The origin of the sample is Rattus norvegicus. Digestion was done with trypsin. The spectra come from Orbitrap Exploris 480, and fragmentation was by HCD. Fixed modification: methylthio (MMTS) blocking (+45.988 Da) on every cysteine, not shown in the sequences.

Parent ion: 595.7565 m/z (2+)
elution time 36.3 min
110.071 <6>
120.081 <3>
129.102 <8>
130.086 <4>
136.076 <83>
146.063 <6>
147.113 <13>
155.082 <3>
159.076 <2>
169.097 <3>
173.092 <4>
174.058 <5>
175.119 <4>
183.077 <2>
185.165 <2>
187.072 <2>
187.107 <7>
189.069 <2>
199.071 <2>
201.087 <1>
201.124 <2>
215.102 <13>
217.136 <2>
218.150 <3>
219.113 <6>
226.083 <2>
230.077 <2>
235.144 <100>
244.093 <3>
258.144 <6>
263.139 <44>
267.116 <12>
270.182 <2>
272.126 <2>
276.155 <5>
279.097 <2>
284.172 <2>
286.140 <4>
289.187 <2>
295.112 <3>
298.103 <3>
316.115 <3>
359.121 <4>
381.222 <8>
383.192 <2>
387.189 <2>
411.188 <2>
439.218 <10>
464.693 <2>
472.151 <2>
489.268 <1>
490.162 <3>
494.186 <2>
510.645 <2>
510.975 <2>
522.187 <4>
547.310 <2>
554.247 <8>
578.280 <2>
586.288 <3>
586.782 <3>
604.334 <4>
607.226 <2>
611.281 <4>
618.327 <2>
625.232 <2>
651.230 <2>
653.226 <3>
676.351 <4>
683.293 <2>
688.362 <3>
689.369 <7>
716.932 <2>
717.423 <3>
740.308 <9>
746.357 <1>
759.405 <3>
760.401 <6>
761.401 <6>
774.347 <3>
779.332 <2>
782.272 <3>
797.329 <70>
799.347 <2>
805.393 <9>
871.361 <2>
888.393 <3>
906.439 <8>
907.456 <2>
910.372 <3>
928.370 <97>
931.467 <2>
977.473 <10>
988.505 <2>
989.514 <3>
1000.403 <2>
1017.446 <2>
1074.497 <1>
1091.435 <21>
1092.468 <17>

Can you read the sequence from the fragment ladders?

Precursor at m/z 595.7565 and 2+, hence neutral mass 1189.498 Da.

From the C-terminus, the y series, with water plus one proton (19.018) as its origin:
y1 147.113: +128.095 = K
y2 276.155: +129.042 = E
y3 439.218: +163.063 = Y
y4 554.247: +115.029 = D
y5 683.293: +129.046 = E
y6 740.308: +57.015 = G
y7 797.329: +57.021 = G
y8 928.370: +131.041 = M
y9 1091.435: +163.065 = Y
Final y -> MH+: 99.07 = V

We match the spectrum to VYMGGEDYEK, calculated mass 1189.496 Da.

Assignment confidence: near certain
Identified fragments: 129.102 y1-H2O, 130.086 y1-NH3, 136.076 imm Y, 147.113 y1, 159.076 GE-CO internal, 187.072 GE internal, 189.069 MG internal, 226.083 GGE-H2O internal, 235.144 a2, 244.093 GGE internal, 258.144 y2-H2O, 263.139 b2, 267.116 YM-CO internal, 276.155 y2, 279.097 DY internal, 295.112 YM internal, 359.121 GGED internal, 439.218 y3, 464.693 y8 2+, 554.247 y4, 683.293 y5, 740.308 y6, 797.329 y7, 928.370 y8, 1091.435 y9
Probable second peptide in the scan: EADLAAQAEAAK (2+, m/z 594.30): 201.087 b2, 218.150 y2, 289.187 y3, 316.115 b3, 489.268 y5, 688.362 y7